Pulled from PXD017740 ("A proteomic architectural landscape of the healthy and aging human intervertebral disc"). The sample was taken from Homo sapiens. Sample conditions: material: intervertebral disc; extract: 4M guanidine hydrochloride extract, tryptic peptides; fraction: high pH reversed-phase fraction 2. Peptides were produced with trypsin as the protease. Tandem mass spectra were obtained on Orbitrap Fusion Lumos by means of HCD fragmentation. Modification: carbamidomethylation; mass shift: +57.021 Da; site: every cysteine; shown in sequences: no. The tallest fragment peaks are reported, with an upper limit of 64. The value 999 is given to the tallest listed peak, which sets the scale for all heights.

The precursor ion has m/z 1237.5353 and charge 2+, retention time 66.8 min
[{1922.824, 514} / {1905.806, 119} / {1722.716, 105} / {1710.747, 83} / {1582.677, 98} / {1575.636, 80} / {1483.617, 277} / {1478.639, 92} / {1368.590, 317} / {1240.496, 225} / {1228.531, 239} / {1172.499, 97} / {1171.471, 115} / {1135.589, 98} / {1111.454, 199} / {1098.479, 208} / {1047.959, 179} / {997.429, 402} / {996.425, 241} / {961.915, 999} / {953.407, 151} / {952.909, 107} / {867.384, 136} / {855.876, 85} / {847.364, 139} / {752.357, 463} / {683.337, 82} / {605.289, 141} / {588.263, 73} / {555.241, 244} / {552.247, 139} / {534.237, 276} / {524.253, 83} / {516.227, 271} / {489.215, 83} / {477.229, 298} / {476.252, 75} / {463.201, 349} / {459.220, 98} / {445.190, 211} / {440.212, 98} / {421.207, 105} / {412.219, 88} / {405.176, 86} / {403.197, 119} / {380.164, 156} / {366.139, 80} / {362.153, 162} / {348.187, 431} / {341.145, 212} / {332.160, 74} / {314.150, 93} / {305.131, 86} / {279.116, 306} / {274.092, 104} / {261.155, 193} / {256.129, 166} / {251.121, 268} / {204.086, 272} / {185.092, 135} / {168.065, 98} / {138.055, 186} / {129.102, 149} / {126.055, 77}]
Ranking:
1. MFTTAPDQVDKEDEDFQESNK (very high)
PTMs: none
Elemental formula: C104H156N26O42S
Monoisotopic mass: 2473.0591 Da
Mass error: -1.2 ppm
Bond coverage: 17 of 20
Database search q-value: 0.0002
Protein match: Ceruloplasmin (CP, P00450)
Protein positions: 599-619
Measured neutral mass: 2473.056 Da
Residues the ladder does not order: M1-F2, P6-D7, N20-K21
Peaks accounted for:
mz,ion
261.155,y2
348.187,y3
477.229,y4
605.289,y5
752.357,y6
867.384,y7
996.425,y8
1111.454,y9
1240.496,y10
1368.590,y11
1483.617,y12
1582.677,y13
1710.747,y14
855.876,y14++
1922.824,y16
961.915,y16++
997.429,y17++
1047.959,y18++
1098.479,y19++
279.116,b2
380.164,b3
552.247,b5
1478.639,b13
1722.716,b15
129.102,y1-H2O
459.220,y4-H2O
588.263,y5-NH3
847.364,y14-NH3++
1905.806,y16-NH3
952.909,y16-H2O++
953.407,y16-NH3++
362.153,b3-H2O
463.201,b4-H2O
534.237,b5-H2O
251.121,a2
524.253,a5
1228.531,parent-H2O++
341.145,PDQ internal
405.176,FQE internal
421.207,FTTA internal
440.212,PDQV internal
555.241,PDQVD internal
683.337,PDQVDK internal